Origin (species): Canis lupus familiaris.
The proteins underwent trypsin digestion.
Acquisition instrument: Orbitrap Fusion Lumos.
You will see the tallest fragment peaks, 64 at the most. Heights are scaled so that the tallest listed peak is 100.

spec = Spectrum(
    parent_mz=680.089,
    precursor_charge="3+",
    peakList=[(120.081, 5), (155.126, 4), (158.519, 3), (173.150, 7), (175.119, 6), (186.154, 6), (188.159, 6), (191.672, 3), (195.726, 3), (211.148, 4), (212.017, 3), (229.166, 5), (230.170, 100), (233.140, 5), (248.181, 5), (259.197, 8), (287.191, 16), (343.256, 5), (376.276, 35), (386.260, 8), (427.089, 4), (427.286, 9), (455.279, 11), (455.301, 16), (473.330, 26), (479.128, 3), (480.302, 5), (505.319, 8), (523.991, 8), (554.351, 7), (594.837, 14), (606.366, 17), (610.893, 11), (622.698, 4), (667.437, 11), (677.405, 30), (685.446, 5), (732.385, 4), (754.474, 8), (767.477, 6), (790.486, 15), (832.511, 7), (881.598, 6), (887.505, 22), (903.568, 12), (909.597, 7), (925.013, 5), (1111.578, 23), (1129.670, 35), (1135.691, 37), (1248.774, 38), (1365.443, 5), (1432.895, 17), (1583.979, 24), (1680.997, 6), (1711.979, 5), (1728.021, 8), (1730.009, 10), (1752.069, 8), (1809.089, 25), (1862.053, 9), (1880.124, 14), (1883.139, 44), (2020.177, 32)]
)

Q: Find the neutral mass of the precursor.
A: 2037.245 Da; that is (m/z − 1.00728) times 3.

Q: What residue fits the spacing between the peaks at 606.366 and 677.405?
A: A gap of 71.039 fits alanine (A), residue mass 71.037.

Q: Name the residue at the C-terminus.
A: Lysine (K)

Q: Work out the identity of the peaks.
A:
230.17: intact tag
1248.77: b8
1135.69: b7
1129.67: y8
376.28: y1
677.41: y4
1583.98: y10
606.37: y3
1432.90: b10
287.19: b1
455.30: b5(2+)
790.49: y5
903.57: y6
455.28: b3
427.29: a3
259.20: a1
1752.07: y12
505.32: y2
909.60: b5
881.60: a5
767.48: b11(2+)

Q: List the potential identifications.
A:
1. [TMT6plex]-GPAPK[TMT6plex]PELIATEK[TMT6plex] (secure)

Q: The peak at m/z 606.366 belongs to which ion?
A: The peak at m/z 606.366 comes from y3, that is, the last 3 residues (TEK), charge 1+.

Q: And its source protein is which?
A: CD2-associated protein (CD2AP, A0A8P0N565), residues 361 to 373 (not unique: other genes encoding it, 2).